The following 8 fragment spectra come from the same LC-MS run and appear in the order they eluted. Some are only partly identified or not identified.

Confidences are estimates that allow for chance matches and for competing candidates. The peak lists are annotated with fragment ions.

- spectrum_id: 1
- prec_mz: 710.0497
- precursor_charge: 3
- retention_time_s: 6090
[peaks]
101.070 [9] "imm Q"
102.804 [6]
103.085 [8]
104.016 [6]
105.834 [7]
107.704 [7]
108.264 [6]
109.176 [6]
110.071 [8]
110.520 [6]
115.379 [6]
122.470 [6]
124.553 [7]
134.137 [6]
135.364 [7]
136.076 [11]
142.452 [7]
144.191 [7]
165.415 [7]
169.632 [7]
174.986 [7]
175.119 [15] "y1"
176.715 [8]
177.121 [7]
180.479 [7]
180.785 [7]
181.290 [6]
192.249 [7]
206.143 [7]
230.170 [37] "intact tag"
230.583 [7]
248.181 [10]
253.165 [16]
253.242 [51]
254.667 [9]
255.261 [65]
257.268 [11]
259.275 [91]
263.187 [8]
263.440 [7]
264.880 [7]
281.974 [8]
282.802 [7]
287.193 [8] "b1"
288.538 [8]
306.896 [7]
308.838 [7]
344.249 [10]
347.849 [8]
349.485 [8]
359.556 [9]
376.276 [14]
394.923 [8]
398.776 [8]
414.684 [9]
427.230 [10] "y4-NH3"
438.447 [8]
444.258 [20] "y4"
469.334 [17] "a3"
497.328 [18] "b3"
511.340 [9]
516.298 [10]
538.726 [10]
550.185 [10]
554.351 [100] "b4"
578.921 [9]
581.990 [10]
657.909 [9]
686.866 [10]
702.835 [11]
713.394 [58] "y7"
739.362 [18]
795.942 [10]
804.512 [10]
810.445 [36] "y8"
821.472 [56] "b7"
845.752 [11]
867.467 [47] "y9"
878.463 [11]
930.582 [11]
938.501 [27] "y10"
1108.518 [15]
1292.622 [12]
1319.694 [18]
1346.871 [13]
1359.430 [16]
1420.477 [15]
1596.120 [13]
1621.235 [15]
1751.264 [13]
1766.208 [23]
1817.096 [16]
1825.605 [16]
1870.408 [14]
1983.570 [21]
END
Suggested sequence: [TMT6plex]-GPLGPP[Oxidation]GPSGQAGPP[Oxidation]GVP[Oxidation]GVR - 70%

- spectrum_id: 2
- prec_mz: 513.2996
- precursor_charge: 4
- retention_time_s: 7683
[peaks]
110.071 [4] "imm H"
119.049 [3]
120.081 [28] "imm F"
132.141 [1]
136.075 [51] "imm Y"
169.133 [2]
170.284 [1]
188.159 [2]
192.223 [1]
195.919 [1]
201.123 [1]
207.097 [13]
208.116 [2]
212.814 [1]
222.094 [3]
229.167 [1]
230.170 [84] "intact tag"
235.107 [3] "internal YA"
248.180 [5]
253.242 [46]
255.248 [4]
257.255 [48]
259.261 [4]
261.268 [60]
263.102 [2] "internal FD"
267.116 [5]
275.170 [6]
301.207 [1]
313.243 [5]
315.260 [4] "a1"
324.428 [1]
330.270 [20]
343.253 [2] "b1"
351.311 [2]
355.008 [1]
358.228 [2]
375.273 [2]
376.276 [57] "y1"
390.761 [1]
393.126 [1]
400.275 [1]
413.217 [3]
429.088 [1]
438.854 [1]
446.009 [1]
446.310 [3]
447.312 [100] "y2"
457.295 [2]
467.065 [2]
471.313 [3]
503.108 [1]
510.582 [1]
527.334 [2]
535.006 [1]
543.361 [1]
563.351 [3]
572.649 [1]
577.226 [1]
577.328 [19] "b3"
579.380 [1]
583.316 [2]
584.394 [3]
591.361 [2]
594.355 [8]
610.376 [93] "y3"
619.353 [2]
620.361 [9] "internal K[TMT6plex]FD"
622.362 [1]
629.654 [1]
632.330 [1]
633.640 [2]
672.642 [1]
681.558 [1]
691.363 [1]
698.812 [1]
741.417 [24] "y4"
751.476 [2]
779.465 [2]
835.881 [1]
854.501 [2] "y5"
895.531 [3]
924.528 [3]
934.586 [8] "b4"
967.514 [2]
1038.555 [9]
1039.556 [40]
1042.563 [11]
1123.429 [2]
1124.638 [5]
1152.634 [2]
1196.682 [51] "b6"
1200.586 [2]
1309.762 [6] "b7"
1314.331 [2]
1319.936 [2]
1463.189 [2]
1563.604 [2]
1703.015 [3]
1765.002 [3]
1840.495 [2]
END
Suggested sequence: [TMT6plex]-LD[Dehydrated]HK[TMT6plex]FDLMYAK[TMT6plex] - 90%
Modifications: a TMT 6/10/11-plex tag on the N-terminus, dehydration on D2, a TMT 6/10/11-plex tag on K4 and a TMT 6/10/11-plex tag on K11
Molecular formula: C88[13C]12H155N18[15N]3O22S
Calculated mass: 2049.1690 Da

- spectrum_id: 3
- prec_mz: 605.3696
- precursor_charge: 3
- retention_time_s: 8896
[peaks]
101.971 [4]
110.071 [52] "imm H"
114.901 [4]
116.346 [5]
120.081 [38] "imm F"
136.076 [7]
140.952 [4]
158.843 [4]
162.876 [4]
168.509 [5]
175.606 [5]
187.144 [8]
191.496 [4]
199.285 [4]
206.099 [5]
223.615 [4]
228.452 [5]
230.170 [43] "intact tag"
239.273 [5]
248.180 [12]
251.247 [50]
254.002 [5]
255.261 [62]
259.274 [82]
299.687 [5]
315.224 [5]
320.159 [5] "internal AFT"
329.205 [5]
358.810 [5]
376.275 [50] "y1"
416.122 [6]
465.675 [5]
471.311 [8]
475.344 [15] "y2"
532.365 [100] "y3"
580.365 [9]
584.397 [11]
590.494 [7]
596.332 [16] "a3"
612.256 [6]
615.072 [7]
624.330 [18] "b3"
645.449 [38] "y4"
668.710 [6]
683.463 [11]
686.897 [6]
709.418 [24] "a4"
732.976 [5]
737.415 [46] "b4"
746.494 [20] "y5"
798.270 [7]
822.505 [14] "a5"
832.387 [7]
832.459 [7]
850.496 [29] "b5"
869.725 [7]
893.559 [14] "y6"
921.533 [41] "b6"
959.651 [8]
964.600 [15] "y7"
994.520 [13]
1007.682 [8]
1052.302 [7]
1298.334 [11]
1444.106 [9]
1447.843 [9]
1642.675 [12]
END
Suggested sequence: [TMT6plex]-EH[Carbamidomethyl]ALLAFTLGVK[TMT6plex] - 70%

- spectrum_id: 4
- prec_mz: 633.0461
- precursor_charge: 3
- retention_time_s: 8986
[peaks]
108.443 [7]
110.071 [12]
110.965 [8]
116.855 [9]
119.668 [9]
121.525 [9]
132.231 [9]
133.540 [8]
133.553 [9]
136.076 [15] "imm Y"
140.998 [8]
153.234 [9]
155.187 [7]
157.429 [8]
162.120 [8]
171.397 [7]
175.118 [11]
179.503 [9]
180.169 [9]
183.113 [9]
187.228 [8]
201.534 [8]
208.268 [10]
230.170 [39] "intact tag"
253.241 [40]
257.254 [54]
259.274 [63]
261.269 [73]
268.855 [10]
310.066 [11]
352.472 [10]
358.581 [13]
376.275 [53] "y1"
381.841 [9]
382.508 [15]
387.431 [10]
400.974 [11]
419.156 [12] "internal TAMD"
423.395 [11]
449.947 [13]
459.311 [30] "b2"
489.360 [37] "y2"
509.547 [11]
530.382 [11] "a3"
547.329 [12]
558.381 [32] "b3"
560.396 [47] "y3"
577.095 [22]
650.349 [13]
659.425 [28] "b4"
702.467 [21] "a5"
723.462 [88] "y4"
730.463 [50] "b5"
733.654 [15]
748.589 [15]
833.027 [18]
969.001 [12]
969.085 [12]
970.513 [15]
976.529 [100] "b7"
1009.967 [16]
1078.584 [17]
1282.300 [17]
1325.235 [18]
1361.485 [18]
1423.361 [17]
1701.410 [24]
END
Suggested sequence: K[TMT6plex]TVTAMDVVYALK[TMT6plex] - 99%
Modifications: a TMT 6/10/11-plex tag on K1 and a TMT 6/10/11-plex tag on K13
Molecular formula: C81[13C]8H151N17[15N]2O23S
Calculated mass: 1896.1160 Da
From protein: Histone H4 (Q6WV90)
Protein positions: 80-92

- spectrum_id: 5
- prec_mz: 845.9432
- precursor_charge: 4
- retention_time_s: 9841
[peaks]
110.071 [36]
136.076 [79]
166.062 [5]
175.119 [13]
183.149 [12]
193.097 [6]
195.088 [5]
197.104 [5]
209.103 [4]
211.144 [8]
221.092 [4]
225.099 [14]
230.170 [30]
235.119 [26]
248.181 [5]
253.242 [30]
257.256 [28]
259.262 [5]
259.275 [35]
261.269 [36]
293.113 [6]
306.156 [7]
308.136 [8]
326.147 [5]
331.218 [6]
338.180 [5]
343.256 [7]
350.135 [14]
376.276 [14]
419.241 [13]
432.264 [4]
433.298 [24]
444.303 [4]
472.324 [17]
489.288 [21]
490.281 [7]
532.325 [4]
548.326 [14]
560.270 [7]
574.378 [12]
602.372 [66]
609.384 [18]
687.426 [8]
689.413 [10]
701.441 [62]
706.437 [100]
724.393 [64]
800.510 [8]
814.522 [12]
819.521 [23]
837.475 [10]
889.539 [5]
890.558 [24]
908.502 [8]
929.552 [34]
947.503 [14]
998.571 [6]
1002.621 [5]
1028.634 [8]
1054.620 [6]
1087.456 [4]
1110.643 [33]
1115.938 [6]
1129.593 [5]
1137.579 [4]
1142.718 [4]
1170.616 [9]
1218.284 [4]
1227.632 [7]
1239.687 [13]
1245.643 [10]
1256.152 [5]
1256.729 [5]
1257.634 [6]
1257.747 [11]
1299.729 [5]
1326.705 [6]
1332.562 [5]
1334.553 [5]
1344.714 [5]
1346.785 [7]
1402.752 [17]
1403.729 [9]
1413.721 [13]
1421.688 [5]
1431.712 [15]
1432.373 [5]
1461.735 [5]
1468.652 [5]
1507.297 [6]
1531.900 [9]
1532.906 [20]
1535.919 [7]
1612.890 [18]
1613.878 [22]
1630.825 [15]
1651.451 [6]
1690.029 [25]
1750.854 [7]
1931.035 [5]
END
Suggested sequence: unidentified

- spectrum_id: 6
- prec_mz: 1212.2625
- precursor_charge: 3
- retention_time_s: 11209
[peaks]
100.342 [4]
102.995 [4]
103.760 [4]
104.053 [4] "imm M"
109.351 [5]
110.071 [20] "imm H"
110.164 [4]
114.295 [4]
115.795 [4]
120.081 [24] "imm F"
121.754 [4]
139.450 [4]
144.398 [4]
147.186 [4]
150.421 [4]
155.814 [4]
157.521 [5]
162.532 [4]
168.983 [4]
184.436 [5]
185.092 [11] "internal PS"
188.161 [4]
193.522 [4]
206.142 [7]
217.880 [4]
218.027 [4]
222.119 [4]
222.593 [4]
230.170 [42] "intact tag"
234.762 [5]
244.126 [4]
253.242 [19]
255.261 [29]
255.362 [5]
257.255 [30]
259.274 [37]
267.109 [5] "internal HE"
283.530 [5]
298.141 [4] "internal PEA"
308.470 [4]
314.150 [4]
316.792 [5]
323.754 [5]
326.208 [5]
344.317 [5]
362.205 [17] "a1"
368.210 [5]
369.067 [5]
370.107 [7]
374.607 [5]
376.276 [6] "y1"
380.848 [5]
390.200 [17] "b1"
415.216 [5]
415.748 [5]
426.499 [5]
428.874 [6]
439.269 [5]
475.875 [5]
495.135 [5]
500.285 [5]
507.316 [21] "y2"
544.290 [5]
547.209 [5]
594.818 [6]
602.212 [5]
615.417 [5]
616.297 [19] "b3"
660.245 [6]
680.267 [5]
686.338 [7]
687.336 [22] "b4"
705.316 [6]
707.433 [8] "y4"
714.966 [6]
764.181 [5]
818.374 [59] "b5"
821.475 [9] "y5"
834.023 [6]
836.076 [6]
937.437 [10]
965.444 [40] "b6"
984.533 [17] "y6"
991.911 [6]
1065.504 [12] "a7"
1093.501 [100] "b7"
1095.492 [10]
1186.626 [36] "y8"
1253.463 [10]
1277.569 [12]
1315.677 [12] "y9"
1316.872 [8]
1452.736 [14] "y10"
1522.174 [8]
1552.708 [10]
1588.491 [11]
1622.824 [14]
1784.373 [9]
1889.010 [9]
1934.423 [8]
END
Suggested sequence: [TMT6plex]-C[Carbamidomethyl]PEAMFQPSFLGMESAGLHETTYNSIMK[TMT6plex] - 90%
Modifications: a TMT 6/10/11-plex tag on the N-terminus, carbamidomethylation on C1 and a TMT 6/10/11-plex tag on K28
Molecular formula: C154[13C]8H250N36[15N]2O48S4
Calculated mass: 3633.7382 Da

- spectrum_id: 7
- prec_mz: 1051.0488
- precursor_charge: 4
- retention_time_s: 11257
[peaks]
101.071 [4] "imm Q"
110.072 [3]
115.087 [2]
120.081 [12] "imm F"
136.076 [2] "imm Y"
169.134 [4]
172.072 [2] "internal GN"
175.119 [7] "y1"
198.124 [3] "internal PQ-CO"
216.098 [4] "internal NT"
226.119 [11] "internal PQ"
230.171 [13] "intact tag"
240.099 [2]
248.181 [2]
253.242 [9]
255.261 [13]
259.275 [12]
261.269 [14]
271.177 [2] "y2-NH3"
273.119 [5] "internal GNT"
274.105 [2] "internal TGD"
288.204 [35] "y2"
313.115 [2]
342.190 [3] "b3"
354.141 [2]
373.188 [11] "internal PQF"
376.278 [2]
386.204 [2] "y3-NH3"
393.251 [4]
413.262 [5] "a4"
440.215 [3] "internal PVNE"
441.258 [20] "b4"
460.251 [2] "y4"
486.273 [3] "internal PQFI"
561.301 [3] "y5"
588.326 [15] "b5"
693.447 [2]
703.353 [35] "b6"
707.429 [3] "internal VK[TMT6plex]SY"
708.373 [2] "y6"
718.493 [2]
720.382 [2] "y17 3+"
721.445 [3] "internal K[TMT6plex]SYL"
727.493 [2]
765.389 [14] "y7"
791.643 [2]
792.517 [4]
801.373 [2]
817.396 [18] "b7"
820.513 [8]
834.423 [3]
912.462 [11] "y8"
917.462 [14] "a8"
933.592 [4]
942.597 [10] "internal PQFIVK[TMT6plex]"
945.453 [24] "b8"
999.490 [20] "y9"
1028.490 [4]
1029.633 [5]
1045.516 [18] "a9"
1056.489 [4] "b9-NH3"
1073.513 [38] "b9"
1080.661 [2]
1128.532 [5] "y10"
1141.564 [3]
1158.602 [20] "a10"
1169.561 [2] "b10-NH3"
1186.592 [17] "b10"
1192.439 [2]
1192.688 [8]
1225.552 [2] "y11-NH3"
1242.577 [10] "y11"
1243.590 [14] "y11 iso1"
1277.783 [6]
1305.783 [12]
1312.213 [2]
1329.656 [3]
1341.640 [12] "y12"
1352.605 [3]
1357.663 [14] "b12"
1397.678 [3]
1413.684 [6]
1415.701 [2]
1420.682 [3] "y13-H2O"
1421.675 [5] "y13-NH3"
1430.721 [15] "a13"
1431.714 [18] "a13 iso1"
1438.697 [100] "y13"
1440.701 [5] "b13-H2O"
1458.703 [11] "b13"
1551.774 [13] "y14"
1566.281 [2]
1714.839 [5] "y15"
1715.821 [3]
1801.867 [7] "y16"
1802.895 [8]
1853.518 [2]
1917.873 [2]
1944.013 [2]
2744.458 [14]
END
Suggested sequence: RGQVFDNQQIGNTPQFIVK[TMT6plex]SYLPVNESFGFTGDLR - 99%
Modifications: a TMT 6/10/11-plex tag on K19
Molecular formula: C187[13C]4H291N50[15N]O56
Calculated mass: 4200.1595 Da
From protein: Elongation factor 2 (MGAL_10B026869, A0A8B6EYD8)
Protein positions: 751-785

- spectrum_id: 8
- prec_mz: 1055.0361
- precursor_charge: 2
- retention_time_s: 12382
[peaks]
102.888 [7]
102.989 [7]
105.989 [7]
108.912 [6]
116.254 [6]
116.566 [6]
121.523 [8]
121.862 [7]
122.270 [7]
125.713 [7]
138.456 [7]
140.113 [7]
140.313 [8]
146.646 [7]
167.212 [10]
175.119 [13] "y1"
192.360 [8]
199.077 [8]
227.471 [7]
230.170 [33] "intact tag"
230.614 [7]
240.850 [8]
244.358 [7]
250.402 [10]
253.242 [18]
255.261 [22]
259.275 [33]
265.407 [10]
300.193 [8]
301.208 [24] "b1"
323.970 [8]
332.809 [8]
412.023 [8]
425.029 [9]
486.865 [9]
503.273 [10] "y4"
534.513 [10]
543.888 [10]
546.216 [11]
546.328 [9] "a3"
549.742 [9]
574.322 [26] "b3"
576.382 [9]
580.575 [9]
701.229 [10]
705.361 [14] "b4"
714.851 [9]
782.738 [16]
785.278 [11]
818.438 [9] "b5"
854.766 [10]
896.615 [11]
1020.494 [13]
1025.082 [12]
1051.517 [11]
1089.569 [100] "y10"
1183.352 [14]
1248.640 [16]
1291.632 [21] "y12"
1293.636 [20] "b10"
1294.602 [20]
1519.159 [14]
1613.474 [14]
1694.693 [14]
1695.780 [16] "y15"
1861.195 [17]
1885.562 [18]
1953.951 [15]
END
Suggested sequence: [TMT6plex]-ALC[Carbamidomethyl]MLSN[Deamidated]TTAIAEAWAR - 99%
Modifications: a TMT 6/10/11-plex tag on the N-terminus, carbamidomethylation on C3 and deamidation on N7
Molecular formula: C88[13C]4H150N23[15N]O28S2
Calculated mass: 2108.0597 Da

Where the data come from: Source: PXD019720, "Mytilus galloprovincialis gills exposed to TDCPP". Organism(s): Mytilus galloprovincialis. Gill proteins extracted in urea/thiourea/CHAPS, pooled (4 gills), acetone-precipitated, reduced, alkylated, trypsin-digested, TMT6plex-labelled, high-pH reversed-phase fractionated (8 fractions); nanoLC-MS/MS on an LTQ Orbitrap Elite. The sample: run type: fraction series; material: gills; mixed conditions: control, solvent control (acetone) and TDCPP 10 µg/L at 7 and 28 days; extract: high pH reversed-phase peptide fraction; fraction: fraction 7. For digestion, trypsin was used. What were the spectra measured on? LTQ Orbitrap Elite.